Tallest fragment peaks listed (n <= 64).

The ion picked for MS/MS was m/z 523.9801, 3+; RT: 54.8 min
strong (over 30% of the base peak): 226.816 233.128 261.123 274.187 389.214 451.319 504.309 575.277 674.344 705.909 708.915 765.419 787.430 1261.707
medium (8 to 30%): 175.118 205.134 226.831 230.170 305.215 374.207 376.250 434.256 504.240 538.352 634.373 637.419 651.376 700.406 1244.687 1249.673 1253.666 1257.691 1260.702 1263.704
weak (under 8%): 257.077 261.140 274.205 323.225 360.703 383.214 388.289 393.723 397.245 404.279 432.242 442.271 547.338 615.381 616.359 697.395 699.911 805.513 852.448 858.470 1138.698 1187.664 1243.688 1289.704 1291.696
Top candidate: (tmtpro)-AQFNPAVSK(tmtpro)
Assignment confidence: confident, 99%
Formula: C59[13C]14H118N14[15N]4O19 | Calculated mass: 1568.9172 Da | Intensity explained: 18% | Cleavages seen: 7 of 8 | Source protein: Uncharacterized protein (Bd2766, Q6MJK9) | Measured neutral mass: 1568.918 Da
Peak assignments:
  451.319 y1
  538.352 y2
  637.419 y3
  805.513 y5
  376.250 b1
  504.309 b2
  651.376 b3
  765.419 b4
  305.215 tag ion

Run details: The sample was obtained from Bdellovibrio bacteriovorus HD100. Protease for the digest: trypsin. The instrument used was Orbitrap Fusion Lumos.